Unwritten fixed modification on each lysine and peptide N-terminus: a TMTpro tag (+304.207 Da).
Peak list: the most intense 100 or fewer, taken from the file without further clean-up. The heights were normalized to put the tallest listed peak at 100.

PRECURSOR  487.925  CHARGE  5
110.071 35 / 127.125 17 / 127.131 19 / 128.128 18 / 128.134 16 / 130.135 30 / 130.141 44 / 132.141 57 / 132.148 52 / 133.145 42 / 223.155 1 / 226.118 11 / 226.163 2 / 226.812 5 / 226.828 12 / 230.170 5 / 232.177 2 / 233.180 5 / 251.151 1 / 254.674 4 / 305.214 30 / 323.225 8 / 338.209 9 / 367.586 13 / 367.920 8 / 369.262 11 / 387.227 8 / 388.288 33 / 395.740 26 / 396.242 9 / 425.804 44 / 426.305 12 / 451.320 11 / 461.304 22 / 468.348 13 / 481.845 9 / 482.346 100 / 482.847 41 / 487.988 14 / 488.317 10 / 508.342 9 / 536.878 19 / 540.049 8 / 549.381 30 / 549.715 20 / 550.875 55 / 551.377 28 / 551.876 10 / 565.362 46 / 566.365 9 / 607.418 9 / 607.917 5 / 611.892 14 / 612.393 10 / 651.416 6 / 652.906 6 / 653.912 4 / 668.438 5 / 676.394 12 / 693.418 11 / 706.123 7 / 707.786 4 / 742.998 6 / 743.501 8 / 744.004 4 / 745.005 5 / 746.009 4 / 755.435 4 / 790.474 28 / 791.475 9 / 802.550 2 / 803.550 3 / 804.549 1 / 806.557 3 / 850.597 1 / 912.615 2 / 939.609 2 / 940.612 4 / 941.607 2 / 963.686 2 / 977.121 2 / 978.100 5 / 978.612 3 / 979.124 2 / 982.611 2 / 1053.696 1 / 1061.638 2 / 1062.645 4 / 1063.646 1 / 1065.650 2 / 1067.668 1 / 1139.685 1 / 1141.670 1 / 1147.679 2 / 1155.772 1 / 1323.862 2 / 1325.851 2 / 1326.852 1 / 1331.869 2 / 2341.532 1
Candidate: KLIHIKPQGGK (prob. 99%)
Modifications: only the fixed ones; Molecular formula: C88[13C]28H199N21[15N]8O25; Theoretical neutral mass: 2434.5894 Da; Cleavages seen: 10 of 10; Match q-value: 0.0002; From protein: TIGR04552 family protein (Bd1843, Q6MM05); Location: 306-316; Taxon: Bdellovibrio bacteriovorus; Measured neutral mass: 2434.589 Da
Annotated peaks: 451.320 = y1; 226.163 = y1++; 508.342 = y2; 254.674 = y2++; 565.362 = y3; 693.418 = y4; 790.474 = y5; 395.740 = y5++; 611.892 = y6++; 668.438 = y7++; 369.262 = b1++; 850.597 = b2; 425.804 = b2++; 963.686 = b3; 482.346 = b3++; 550.875 = b4++; 367.586 = b4+++; 607.418 = b5++; 549.381 = b6+++; 676.394 = y4-NH3; 387.227 = y5-NH3++; 223.155 = int. IH-CO; 226.118 = int. PQ; 251.151 = int. IH; 110.071 = immonium H; 305.214 = whole tag; 127.125 = reporter ion; 127.131 = reporter ion; 128.128 = reporter ion; 128.134 = reporter ion; 130.135 = reporter ion; 130.141 = reporter ion; 132.141 = reporter ion; 132.148 = reporter ion; 133.145 = reporter ion; 367.920 = b4+++ 13C; 396.242 = y5++ 13C; 426.305 = b2++ 13C; 482.847 = b3++ 13C; 549.715 = b6+++ 13C; 551.377 = b4++ 13C; 551.876 = b4++ 13C2; 566.365 = y3 13C; 607.917 = b5++ 13C; 612.393 = y6++ 13C; 791.475 = y5 13C

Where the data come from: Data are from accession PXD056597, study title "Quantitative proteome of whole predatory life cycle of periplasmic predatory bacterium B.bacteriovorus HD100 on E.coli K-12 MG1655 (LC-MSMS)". The sample was taken from Bdellovibrio bacteriovorus HD100. Conditions of this sample: strain: HD100 and K-12 MG1655; material: cell pellet; genotype: wild type; medium: Ca/HEPES buffer. enzyme=trypsin. The instrument used was Orbitrap Fusion Lumos.